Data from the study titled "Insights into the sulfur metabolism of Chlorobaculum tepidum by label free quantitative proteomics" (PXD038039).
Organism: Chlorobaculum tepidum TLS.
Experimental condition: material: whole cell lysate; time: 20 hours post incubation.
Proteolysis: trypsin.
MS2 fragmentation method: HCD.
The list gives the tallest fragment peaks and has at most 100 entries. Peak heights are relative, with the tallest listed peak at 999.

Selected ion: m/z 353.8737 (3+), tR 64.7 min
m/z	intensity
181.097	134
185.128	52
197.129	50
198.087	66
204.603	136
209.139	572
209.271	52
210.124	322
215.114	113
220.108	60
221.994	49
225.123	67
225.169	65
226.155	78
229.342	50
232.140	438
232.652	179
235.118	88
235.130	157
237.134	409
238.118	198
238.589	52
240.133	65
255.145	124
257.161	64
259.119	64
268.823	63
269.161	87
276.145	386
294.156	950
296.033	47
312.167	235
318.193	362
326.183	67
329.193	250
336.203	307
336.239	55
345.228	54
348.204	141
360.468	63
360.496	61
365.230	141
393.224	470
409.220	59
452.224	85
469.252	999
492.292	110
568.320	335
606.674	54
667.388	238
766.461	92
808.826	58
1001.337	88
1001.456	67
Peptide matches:
1. GVHVVVGT[Dehydrated]PGR (90%)
Chemical formula: C47H78N16O12 | Precursor mass error: +0.7 ppm | Share of listed intensity explained: 70% | Bonds covered: 6 of 10 | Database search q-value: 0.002 | From protein: ATP-dependent RNA helicase DeaD (deaD-1, Q8KET5) | Location: 146-156 | Species: Chlorobaculum tepidum | Precursor neutral mass: 1058.599 Da
Peak assignments:
* 181.097 = internal T[Dehydrated]P
* 209.139 = internal VH-CO
* 215.114 = y2-NH3
* 220.108 = internal GT[Dehydrated]P-H2O
* 232.140 = y2
* 235.130 = y5^2
* 237.134 = internal VH
* 238.118 = internal GT[Dehydrated]P
* 240.133 = internal VGT[Dehydrated]
* 276.145 = b3-H2O
* 294.156 = b3
* 312.167 = y3-NH3
* 329.193 = y3
* 336.203 = internal VHV
* 365.230 = a4
* 393.224 = b4
* 452.224 = y5-NH3
* 469.252 = y5
* 492.292 = b5
* 568.320 = y6
* 667.388 = y7
* 766.461 = y8